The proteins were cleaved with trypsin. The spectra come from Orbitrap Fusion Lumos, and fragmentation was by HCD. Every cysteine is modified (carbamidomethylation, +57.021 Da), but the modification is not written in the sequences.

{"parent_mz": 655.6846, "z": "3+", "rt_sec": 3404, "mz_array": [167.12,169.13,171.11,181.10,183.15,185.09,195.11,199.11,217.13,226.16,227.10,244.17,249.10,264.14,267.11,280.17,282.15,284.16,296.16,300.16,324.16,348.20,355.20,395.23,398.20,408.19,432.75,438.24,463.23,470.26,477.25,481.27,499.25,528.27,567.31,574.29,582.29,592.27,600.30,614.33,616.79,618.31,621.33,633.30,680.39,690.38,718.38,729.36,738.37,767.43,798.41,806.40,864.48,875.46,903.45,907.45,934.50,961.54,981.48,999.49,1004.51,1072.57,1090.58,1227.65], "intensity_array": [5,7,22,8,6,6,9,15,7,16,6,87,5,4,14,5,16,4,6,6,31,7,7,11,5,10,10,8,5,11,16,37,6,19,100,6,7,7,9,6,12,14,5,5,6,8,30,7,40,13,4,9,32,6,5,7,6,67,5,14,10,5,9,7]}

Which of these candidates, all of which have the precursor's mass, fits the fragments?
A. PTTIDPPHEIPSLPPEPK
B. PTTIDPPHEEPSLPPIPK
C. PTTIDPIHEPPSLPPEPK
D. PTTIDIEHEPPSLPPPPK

Candidate C: PTTIDPIHEPPSLPPEPK. How many b and y ions does each candidate match? 12 for A, 5 for B, 19 for C and 7 for D.

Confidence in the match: almost certain, 99%
Annotation: 167.12 -> internal PP-CO, 171.11 -> a2, 181.10 -> b2-H2O, 185.09 -> internal PS, 195.11 -> internal PP, 199.11 -> b2, 226.16 -> y2-H2O, 227.10 -> internal EP, 244.17 -> y2, 249.10 -> internal HE-H2O, 267.11 -> internal HE, 282.15 -> b3-H2O, 284.16 -> y5^2, 300.16 -> b3, 324.16 -> internal EPP, 348.20 -> internal PIH, 355.20 -> y3-H2O, 395.23 -> b4-H2O, 432.75 -> y8^2, 438.24 -> b8^2, 463.23 -> internal DPIH, 470.26 -> y4, 477.25 -> internal PIHE, 481.27 -> y9^2, 528.27 -> b5, 567.31 -> y5, 614.33 -> y11^2, 621.33 -> internal PSLPPE, 767.43 -> y7, 864.48 -> y8, 875.46 -> b8, 934.50 -> y17^2, 961.54 -> y9, 1004.51 -> b9, 1072.57 -> y10-H2O, 1090.58 -> y10, 1227.65 -> y11